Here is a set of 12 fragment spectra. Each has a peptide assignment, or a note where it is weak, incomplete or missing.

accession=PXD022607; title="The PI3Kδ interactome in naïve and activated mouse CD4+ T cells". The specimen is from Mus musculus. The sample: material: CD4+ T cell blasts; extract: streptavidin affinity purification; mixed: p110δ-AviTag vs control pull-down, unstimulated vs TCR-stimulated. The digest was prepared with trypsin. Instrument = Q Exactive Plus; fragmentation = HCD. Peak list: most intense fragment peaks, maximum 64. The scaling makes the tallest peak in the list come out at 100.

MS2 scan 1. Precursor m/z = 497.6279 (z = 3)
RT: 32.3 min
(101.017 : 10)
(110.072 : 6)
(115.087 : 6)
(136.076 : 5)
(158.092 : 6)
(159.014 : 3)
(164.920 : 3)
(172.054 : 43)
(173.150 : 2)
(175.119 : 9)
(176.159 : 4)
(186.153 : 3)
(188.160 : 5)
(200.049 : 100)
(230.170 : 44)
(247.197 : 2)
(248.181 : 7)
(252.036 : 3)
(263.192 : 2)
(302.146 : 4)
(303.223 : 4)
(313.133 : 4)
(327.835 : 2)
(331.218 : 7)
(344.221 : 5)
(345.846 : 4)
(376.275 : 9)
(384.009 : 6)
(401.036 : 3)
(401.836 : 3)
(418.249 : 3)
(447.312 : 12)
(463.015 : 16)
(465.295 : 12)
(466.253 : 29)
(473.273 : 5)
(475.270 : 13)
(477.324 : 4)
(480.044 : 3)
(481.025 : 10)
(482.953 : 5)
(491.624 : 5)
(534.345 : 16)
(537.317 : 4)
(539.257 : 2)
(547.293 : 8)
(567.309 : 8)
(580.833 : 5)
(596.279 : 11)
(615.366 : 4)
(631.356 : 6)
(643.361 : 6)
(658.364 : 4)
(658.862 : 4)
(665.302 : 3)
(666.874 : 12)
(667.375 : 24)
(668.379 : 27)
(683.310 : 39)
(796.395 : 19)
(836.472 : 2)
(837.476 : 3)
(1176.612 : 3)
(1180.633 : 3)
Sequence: (+229.16)-TSGPASGR(+14.02)GTK(+229.16) (0.40)
Assigned peaks: 230.170 -> cleaved tag; 303.223 -> a1; 331.218 -> b1; 344.221 -> y4-NH3 2+; 376.275 -> y1; 418.249 -> b2; 475.270 -> b3; 477.324 -> y2; 491.624 -> prec-H2O 3+; 534.345 -> y3; 537.317 -> y9 2+; 580.833 -> y10 2+; 615.366 -> a5; 643.361 -> b5

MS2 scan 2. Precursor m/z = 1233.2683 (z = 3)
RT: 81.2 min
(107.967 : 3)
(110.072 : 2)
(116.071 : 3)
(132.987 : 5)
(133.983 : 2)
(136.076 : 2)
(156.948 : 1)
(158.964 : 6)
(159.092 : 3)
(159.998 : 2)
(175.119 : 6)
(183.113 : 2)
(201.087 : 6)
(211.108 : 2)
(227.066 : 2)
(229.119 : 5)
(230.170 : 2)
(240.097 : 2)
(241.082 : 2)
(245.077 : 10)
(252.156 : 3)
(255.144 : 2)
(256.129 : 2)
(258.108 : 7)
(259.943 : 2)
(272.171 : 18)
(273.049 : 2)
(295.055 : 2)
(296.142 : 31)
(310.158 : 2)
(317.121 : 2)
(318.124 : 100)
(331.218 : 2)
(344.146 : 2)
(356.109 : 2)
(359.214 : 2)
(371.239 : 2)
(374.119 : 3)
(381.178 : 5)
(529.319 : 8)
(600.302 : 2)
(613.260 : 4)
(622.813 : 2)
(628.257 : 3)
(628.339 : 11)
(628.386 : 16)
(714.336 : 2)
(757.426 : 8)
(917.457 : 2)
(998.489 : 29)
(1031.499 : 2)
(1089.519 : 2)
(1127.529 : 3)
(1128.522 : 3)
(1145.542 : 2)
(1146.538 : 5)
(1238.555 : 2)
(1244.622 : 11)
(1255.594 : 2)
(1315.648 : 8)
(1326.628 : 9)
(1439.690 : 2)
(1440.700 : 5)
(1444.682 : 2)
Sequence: (+229.16)-EGIVEC(+57.02)NGGVAEEDEVEVILAQEPSADQEVPR isolated at M+1 (0.90)
Formula: C152[13C]4H251N40[15N]O60S
Calculated monoisotopic mass: 3695.7675 Da
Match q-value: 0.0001
Protein: Eukaryotic translation initiation factor 4E transporter (Eif4enif1, Q9EST3)
Assigned peaks: 175.119 -> y1; 230.170 -> cleaved tag; 255.144 -> y2-NH3; 256.129 -> PSA internal; 272.171 -> y2; 331.218 -> a1; 344.146 -> DEV internal; 356.109 -> EED-H2O internal; 359.214 -> b1; 371.239 -> y3; 374.119 -> EED internal; 529.319 -> b3; 628.257 -> PSADQE internal; 628.339 -> y5; 628.386 -> b4; 757.426 -> b5; 917.457 -> b6; 998.489 -> y9; 1031.499 -> b7; 1127.529 -> y10; 1128.522 -> b9-NH3; 1145.542 -> b9; 1146.538 -> b9 iso1; 1238.555 -> y11-NH3; 1244.622 -> b10; 1255.594 -> y11; 1315.648 -> b11; 1326.628 -> y12; 1444.682 -> b12

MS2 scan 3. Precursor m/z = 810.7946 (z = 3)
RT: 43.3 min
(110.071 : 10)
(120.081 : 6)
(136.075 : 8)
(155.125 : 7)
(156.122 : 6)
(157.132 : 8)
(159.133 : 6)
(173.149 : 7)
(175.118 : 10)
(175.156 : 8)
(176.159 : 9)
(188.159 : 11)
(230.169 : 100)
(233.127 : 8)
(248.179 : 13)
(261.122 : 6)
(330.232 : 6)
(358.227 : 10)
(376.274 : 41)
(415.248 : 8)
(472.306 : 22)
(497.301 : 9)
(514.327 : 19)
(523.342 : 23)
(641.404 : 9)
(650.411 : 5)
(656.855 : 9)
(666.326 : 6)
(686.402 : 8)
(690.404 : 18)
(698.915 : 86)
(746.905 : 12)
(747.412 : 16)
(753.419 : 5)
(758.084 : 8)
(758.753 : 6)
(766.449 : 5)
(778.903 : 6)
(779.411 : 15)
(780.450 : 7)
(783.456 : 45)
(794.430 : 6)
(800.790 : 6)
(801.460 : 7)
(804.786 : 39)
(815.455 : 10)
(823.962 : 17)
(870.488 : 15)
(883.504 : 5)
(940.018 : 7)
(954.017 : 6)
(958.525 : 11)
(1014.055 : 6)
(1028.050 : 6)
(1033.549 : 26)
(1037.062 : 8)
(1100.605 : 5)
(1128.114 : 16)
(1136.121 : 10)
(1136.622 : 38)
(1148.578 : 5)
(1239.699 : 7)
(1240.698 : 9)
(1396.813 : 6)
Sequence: (+229.16)-QRPAEIK(+229.16)DYSPYFK(+229.16) isolated at M+1 (0.99)
Formula: C105[13C]12H180N23[15N]3O29
Calculated monoisotopic mass: 2428.3723 Da
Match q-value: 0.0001
Protein: Keratin, type I cytoskeletal 14 (KRT14, P02533)
Assigned peaks: 120.081 -> F immonium; 136.075 -> Y immonium; 230.169 -> cleaved tag; 233.127 -> PY-CO internal; 261.122 -> PY internal; 330.232 -> a1; 358.227 -> b1; 376.274 -> y1; 497.301 -> b2-NH3; 514.327 -> b2; 523.342 -> y2; 641.404 -> b7 2+; 686.402 -> y3; 690.404 -> b8-NH3 2+; 698.915 -> b8 2+; 753.419 -> y8 2+; 780.450 -> b9 2+; 783.456 -> y4; 794.430 -> b5-NH3; 804.786 -> prec-NH3 3+; 815.455 -> b10-NH3 2+; 823.962 -> b10 2+; 870.488 -> y5; 883.504 -> PAEIK(+229.16)D internal; 954.017 -> b12 2+; 958.525 -> y12 2+; 1033.549 -> y6; 1148.578 -> y7; 1396.813 -> b8

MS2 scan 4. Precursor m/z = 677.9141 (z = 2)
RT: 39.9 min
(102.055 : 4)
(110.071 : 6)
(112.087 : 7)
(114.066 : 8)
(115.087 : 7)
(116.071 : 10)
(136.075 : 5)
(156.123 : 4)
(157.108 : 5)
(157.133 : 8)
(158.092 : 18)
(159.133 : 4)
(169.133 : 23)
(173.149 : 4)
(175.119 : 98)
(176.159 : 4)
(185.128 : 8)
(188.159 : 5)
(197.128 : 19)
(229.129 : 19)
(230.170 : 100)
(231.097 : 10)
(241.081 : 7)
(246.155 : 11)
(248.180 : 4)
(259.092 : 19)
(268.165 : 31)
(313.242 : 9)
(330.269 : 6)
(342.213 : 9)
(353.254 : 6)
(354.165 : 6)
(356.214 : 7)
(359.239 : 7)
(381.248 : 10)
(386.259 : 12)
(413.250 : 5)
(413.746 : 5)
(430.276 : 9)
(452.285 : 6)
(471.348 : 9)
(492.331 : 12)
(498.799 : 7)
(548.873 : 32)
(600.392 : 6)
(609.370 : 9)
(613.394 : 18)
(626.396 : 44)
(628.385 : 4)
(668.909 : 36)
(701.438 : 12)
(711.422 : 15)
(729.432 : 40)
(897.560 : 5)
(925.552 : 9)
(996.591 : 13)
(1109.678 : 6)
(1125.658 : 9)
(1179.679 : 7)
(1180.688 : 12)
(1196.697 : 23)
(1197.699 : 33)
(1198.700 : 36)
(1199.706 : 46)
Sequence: EELK(+229.16)PVALAR (0.99)
Formula: C58[13C]4H108N15[15N]O17
Calculated monoisotopic mass: 1353.8183 Da
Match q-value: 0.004
Protein: Lipoamide acyltransferase component of branched-chain alpha-keto acid dehydrogenase complex, mitochondrial (Dbt, P53395)
Assigned peaks: 102.055 -> a1; 112.087 -> R-NH3 immonium; 157.108 -> y1-H2O; 157.133 -> AL-CO internal; 158.092 -> y1-NH3; 169.133 -> PV-CO internal; 175.119 -> y1; 185.128 -> AL internal; 197.128 -> PV internal; 229.129 -> y2-NH3; 230.170 -> cleaved tag; 231.097 -> a2; 241.081 -> b2-H2O; 246.155 -> y2; 259.092 -> b2; 268.165 -> PVA internal; 342.213 -> y3-NH3; 354.165 -> b3-H2O; 359.239 -> y3; 381.248 -> PVAL internal; 413.250 -> y4-NH3; 413.746 -> b5 2+; 430.276 -> y4; 452.285 -> PVALA internal; 471.348 -> LK(+229.16) internal; 492.331 -> y7 2+; 498.799 -> b7 2+; 548.873 -> y8 2+; 600.392 -> ELK(+229.16) internal; 609.370 -> y6-NH3; 613.394 -> y9 2+; 626.396 -> y6; 668.909 -> prec-H2O 2+; 701.438 -> a4; 711.422 -> b4-H2O; 729.432 -> b4; 897.560 -> a6; 925.552 -> b6; 996.591 -> b7; 1109.678 -> b8

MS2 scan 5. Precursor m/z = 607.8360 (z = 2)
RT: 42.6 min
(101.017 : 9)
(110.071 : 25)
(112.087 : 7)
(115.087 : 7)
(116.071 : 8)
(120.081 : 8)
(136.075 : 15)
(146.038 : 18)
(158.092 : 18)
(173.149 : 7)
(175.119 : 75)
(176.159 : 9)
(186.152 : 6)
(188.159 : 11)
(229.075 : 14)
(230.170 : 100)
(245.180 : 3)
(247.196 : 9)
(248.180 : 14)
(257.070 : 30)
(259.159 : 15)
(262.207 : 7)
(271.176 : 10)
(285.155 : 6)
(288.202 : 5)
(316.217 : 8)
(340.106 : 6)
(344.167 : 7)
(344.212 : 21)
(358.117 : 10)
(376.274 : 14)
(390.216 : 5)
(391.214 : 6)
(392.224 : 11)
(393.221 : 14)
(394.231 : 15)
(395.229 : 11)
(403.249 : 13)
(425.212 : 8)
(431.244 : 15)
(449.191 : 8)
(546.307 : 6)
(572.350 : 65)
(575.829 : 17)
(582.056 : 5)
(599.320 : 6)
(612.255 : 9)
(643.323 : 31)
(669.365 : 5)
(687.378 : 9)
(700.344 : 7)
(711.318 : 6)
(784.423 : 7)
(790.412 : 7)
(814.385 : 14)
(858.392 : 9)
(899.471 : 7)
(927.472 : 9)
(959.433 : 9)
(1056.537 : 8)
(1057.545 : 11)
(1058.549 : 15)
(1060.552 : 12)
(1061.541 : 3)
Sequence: (+229.16)-NSPN(+0.98)GNLIR (0.99)
Formula: C48[13C]4H88N15[15N]O17
Calculated monoisotopic mass: 1213.6618 Da
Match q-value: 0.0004
Protein: Cohesin subunit SA-1 (Stag1, Q9D3E6)
Assigned peaks: 112.087 -> R-NH3 immonium; 158.092 -> y1-NH3; 175.119 -> y1; 230.170 -> cleaved tag; 271.176 -> y2-NH3; 285.155 -> GNL internal; 288.202 -> y2; 316.217 -> a1; 344.212 -> b1; 403.249 -> a2; 431.244 -> b2; 572.350 -> y5; 599.320 -> prec-NH3 2+; 643.323 -> b4; 687.378 -> y6; 700.344 -> b5; 784.423 -> y7; 814.385 -> b6; 899.471 -> a7; 927.472 -> b7

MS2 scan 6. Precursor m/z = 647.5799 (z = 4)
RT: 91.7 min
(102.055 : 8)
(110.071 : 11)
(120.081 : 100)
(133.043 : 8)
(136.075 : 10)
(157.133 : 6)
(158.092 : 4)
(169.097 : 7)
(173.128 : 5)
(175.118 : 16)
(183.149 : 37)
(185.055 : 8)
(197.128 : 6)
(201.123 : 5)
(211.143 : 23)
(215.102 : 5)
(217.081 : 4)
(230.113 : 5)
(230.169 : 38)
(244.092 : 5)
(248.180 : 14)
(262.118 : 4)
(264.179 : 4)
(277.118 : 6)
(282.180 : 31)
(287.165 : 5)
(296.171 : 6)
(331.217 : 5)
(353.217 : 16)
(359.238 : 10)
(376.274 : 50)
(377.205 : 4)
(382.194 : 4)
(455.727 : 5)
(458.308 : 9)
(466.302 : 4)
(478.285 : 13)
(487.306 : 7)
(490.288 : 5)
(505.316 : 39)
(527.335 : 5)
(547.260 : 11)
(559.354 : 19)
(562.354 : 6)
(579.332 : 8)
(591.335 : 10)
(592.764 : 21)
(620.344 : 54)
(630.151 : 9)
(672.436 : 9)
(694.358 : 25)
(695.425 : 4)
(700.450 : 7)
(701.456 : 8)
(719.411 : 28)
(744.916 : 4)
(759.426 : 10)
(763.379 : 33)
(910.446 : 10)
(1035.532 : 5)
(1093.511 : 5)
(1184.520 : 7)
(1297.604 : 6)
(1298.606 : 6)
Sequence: (+229.16)-M(+15.99)LTPAFELTQDC(+57.02)DFLTVAIR isolated at M+1 (0.85); else (+229.16)-M(+15.99)LTPAFELTQ(+0.98)DC(+57.02)DFLTVAIR (0.10)
The extra dalton could be deamidation or an isotope peak.
Formula: C112[13C]4H185N26[15N]O35S2
Calculated monoisotopic mass: 2585.3072 Da
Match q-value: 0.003
Protein: Protein SHQ1 homolog (Shq1, Q7TMX5)
Assigned peaks, taking the likeliest candidate: 102.055 -> E immonium; 120.081 -> F immonium; 133.043 -> C(cam) immonium; 158.092 -> y1-NH3; 175.118 -> y1; 230.169 -> cleaved tag; 359.238 -> y3; 377.205 -> b1; 458.308 -> y4; 490.288 -> b2; 527.335 -> b3-CH4SO; 559.354 -> y5; 591.335 -> b3; 672.436 -> y6; 695.425 -> b5-CH4SO; 759.426 -> b5; 1035.532 -> b7

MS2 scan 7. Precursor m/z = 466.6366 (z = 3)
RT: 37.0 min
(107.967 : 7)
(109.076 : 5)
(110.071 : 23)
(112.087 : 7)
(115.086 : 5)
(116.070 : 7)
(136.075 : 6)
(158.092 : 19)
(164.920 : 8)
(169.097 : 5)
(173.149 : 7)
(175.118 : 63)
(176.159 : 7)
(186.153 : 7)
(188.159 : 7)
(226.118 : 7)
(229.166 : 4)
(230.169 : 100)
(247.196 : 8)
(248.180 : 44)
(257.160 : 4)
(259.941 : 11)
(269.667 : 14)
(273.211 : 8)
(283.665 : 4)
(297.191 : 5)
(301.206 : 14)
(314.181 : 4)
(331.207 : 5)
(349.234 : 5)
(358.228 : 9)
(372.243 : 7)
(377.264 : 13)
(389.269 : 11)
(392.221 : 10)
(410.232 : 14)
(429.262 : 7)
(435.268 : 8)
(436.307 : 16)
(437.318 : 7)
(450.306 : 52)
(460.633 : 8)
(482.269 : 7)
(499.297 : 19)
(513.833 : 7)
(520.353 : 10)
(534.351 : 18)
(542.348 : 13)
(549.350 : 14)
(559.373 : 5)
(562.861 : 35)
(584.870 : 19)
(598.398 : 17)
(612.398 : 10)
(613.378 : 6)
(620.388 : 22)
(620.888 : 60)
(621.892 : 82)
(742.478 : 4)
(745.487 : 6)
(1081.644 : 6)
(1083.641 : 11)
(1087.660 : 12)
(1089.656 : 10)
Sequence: (+229.16)-AAK(+42.01)K(+229.16)PAGVR (0.90)
Formula: C57[13C]8H114N16[15N]2O15
Calculated monoisotopic mass: 1396.8920 Da
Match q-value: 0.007
Protein: Histone H1.2 (H1-2, P15864)
Assigned peaks: 112.087 -> R-NH3 immonium; 158.092 -> y1-NH3; 175.118 -> y1; 226.118 -> PAG internal; 230.169 -> cleaved tag; 257.160 -> y2-NH3; 273.211 -> a1; 301.206 -> b1; 314.181 -> y3-NH3; 331.207 -> y3; 372.243 -> b2; 450.306 -> b4 2+; 460.633 -> prec-H2O 3+; 482.269 -> y5-NH3; 499.297 -> y5; 513.833 -> y7 2+; 534.351 -> b6 2+; 542.348 -> b3; 549.350 -> y8 2+; 562.861 -> b7 2+; 612.398 -> b8 2+

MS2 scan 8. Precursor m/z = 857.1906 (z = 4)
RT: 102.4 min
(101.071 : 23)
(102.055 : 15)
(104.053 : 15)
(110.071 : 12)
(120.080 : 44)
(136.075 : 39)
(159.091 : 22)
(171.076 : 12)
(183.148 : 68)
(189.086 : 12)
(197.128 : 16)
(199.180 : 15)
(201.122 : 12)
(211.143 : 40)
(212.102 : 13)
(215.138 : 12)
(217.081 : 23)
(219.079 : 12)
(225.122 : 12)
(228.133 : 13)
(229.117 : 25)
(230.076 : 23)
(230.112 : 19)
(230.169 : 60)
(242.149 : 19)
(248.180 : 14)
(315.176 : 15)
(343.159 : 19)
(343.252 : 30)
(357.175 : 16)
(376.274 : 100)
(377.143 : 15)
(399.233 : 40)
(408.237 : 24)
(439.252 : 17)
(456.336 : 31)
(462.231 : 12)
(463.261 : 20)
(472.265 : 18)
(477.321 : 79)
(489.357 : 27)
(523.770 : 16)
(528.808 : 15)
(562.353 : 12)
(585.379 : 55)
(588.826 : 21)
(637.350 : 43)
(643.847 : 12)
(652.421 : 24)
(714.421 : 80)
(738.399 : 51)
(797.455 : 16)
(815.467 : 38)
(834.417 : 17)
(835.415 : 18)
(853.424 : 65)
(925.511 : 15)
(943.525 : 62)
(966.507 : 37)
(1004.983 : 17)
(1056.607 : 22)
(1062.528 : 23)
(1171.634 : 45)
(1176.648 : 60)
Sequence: (+229.16)-LLEETQLDMSEFDN(+0.98)LLQPIIDTC(+57.02)TK(+229.16) (0.60); else (+229.16)-LLEETQLDMSEFDNLLQPIIDTC(+57.02)TK(+229.16) isolated at M+1 (0.25); else (+229.16)-LLEETQLDMSEFDNLLQ(+0.98)PIIDTC(+57.02)TK(+229.16) (0.05)
The extra dalton could be deamidation or an isotope peak.
Protein: Calcium homeostasis endoplasmic reticulum protein (Cherp, Q8CGZ0)
Assigned peaks, taking the likeliest candidate: 101.071 -> Q immonium; 102.055 -> E immonium; 104.053 -> M immonium; 120.080 -> F immonium; 183.148 -> PI-CO internal; 189.086 -> SE-CO internal; 201.122 -> LD-CO internal; 211.143 -> PI internal; 212.102 -> TQ-H2O internal; 217.081 -> SE internal; 219.079 -> MS internal; 229.117 -> LD internal; 230.112 -> TQ internal; 230.169 -> cleaved tag; 242.149 -> QL internal; 343.252 -> b1; 357.175 -> QLD internal; 376.274 -> y1; 439.252 -> PIID internal; 456.336 -> b2; 477.321 -> y2; 585.379 -> b3; 588.826 -> y8 2+; 637.350 -> y3; 643.847 -> y9-H2O 2+; 714.421 -> b4; 738.399 -> y4; 797.455 -> b5-H2O; 815.467 -> b5; 835.415 -> y5-H2O; 853.424 -> y5; 925.511 -> b6-H2O; 943.525 -> b6; 966.507 -> y6; 1056.607 -> b7; 1062.528 -> y16 2+; 1171.634 -> b8; 1176.648 -> y8

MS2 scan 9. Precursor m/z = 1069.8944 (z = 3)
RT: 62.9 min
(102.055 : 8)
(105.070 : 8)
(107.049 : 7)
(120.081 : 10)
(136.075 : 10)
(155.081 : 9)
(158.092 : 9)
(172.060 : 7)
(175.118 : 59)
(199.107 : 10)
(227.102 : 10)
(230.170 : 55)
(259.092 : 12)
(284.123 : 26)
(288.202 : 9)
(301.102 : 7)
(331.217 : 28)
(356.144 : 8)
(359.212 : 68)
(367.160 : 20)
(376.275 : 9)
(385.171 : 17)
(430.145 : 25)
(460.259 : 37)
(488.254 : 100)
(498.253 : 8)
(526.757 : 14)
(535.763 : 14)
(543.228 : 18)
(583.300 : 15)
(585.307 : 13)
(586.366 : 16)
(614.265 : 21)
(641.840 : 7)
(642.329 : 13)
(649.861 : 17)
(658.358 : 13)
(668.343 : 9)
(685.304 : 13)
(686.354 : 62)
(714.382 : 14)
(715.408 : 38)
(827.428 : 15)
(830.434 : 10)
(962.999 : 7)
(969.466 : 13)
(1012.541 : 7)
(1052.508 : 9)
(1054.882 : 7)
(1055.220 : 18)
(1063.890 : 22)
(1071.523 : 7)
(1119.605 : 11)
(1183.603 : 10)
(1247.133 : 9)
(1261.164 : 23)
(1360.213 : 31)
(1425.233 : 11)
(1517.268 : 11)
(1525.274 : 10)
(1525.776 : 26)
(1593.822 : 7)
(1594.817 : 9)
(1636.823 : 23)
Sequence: (+229.16)-EEPTPGETLVSAIPEEQALRDEVAQLR isolated at M+1 (0.99)
Formula: C135[13C]4H229N36[15N]O49
Calculated monoisotopic mass: 3205.6669 Da
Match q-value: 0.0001
Protein: Coiled-coil domain-containing protein 88B (Ccdc88b, Q4QRL3)
Assigned peaks: 102.055 -> E immonium; 155.081 -> PG internal; 158.092 -> y1-NH3; 175.118 -> y1; 199.107 -> PT internal; 227.102 -> EP internal; 230.170 -> cleaved tag; 259.092 -> EE internal; 284.123 -> PGE internal; 288.202 -> y2; 331.217 -> a1; 356.144 -> PEE internal; 359.212 -> b1; 385.171 -> TPGE internal; 460.259 -> a2; 488.254 -> b2; 498.253 -> PGETL internal; 585.307 -> b3; 586.366 -> y5; 649.861 -> y11 2+; 658.358 -> a4; 668.343 -> b4-H2O; 686.354 -> b4; 714.382 -> y12 2+; 715.408 -> y6; 827.428 -> y14 2+; 830.434 -> y7; 962.999 -> y17 2+; 969.466 -> b7; 1012.541 -> y18 2+; 1052.508 -> b8-H2O; 1063.890 -> prec-NH3 3+; 1119.605 -> y20 2+; 1183.603 -> b9; 1261.164 -> y23 2+; 1360.213 -> y25 2+; 1636.823 -> y14-NH3

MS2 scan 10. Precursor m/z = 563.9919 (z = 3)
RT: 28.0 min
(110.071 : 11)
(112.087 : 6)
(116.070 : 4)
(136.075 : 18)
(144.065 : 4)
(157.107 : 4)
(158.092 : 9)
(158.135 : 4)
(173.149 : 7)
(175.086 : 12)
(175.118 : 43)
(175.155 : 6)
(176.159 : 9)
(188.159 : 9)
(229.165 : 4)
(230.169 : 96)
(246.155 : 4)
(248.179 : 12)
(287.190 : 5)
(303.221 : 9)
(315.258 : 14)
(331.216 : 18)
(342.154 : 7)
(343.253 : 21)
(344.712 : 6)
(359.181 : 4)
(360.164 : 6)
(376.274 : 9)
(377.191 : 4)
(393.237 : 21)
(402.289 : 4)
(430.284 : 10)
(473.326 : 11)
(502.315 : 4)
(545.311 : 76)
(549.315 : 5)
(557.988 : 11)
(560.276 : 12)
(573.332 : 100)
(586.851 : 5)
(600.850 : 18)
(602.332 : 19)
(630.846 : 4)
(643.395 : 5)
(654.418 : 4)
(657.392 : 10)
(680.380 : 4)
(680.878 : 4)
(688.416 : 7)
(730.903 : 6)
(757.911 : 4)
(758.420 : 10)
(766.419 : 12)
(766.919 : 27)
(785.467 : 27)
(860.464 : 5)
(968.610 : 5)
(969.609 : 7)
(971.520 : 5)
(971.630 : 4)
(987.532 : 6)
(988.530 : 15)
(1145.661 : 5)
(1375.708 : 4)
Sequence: (+229.16)-TVDGPSGK(+229.16)LW(+15.99)R (0.90)
Formula: C70[13C]8H126N18[15N]2O21
Calculated monoisotopic mass: 1688.9615 Da
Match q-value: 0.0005
Assigned peaks: 112.087 -> R-NH3 immonium; 157.107 -> y1-H2O; 158.092 -> y1-NH3; 175.118 -> y1; 230.169 -> cleaved tag; 303.221 -> a1; 331.216 -> b1; 359.181 -> y2-H2O; 360.164 -> y2-NH3; 377.191 -> y2; 402.289 -> a2; 430.284 -> b2; 502.315 -> SGK(+229.16) internal; 545.311 -> b3; 557.988 -> prec-H2O 3+; 573.332 -> y8 2+; 600.850 -> b8 2+; 602.332 -> b4; 630.846 -> y9 2+; 657.392 -> b9 2+; 680.380 -> y10 2+; 680.878 -> y10 2+ iso1; 1145.661 -> y8

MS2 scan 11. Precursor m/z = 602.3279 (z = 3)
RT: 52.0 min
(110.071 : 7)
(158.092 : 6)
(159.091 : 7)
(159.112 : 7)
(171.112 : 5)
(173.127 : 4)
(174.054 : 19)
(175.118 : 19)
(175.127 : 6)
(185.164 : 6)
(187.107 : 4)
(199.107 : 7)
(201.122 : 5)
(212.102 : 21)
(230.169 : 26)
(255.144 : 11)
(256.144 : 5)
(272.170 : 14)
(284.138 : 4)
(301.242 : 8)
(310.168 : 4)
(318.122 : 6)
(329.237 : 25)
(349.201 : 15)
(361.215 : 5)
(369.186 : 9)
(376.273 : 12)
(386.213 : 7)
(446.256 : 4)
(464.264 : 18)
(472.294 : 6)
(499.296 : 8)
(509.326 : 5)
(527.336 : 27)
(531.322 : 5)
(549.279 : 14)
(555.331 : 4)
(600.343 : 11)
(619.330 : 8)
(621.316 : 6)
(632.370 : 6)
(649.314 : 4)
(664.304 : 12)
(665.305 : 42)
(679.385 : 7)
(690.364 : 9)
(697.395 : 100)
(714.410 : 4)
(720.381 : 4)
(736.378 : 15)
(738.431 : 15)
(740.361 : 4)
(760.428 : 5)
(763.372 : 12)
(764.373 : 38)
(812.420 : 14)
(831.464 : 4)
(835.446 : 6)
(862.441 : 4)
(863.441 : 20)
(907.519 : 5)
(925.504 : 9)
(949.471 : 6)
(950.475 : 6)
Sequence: (+229.16)-EIM(+15.99)APWAQTVVTGR isolated at M+1 (0.90)
Formula: C77[13C]4H131N20[15N]O23S
Calculated monoisotopic mass: 1802.9552 Da
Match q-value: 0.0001
Protein: Acetyl-CoA carboxylase 2 (Acacb, E9Q4Z2)
Assigned peaks: 158.092 -> y1-NH3; 159.091 -> W immonium; 175.118 -> y1; 230.169 -> cleaved tag; 472.294 -> b2; 531.322 -> y5; 555.331 -> b3-CH4SO; 619.330 -> b3; 632.370 -> y6; 690.364 -> b4; 760.428 -> y7; 831.464 -> y8

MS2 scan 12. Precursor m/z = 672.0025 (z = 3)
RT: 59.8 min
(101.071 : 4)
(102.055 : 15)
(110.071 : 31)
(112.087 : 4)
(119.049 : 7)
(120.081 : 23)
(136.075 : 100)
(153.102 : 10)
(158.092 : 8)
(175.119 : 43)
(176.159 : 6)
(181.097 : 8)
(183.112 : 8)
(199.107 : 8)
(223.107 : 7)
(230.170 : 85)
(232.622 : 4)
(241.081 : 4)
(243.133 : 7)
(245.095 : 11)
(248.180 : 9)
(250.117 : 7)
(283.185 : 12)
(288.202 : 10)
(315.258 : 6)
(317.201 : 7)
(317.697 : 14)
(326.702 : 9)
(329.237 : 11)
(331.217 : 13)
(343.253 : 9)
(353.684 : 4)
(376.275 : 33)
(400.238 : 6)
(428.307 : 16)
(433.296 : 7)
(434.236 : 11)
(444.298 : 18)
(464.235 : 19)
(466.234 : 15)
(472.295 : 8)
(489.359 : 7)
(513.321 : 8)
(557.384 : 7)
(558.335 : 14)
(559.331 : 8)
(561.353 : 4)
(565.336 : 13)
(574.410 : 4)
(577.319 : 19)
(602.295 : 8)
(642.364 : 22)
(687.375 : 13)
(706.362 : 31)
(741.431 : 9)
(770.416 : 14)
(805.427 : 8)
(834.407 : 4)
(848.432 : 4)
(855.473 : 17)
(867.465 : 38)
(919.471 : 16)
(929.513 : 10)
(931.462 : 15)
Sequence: not identified